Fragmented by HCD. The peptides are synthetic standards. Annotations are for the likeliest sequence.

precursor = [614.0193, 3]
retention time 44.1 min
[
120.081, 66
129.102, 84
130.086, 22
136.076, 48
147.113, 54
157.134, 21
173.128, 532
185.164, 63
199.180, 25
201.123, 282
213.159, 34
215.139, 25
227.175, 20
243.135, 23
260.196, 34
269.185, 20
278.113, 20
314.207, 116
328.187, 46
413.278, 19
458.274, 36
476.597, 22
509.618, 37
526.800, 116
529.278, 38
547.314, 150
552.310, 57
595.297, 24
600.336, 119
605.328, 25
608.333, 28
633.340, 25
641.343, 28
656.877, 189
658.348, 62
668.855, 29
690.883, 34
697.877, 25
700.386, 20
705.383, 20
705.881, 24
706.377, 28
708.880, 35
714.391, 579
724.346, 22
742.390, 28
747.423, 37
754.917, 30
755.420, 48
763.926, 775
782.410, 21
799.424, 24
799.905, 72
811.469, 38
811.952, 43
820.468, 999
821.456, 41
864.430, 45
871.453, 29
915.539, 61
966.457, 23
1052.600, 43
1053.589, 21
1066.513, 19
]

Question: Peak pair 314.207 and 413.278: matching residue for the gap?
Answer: The gap equals 99.071 and corresponds to valine (V), which has a residue mass of 99.068.

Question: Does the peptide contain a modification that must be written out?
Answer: No modification to report.

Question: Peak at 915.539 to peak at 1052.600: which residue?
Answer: The step is 137.061; histidine (H) has residue mass 137.059 and matches it.

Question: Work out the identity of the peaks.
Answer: {"147.113": "y1 +K", "915.539": "y8", "458.274": "y8++", "1052.600": "y9 +H", "526.800": "y9++", "600.336": "y10++ +F", "656.877": "y11++ +L", "714.391": "y12++ +D", "763.926": "y13++ +V", "509.618": "y13+++", "820.468": "y14++ +I", "547.314": "y14+++", "201.123": "b2 +SI", "314.207": "b3 +I", "413.278": "b4 +V", "129.102": "y1-H2O", "130.086": "y1-NH3", "705.383": "y12-H2O++", "705.881": "y12-NH3++", "754.917": "y13-H2O++", "755.420": "y13-NH3++", "811.469": "y14-H2O++", "811.952": "y14-NH3++", "173.128": "a2", "185.164": "internal IV-CO", "199.180": "internal II-CO", "213.159": "internal IV", "227.175": "internal II", "328.187": "internal IVD", "120.081": "F immonium", "706.377": "y12-NH3++ M+1"}

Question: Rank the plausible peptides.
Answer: SIIVDLFHGQLRSQVK [secure, 99%]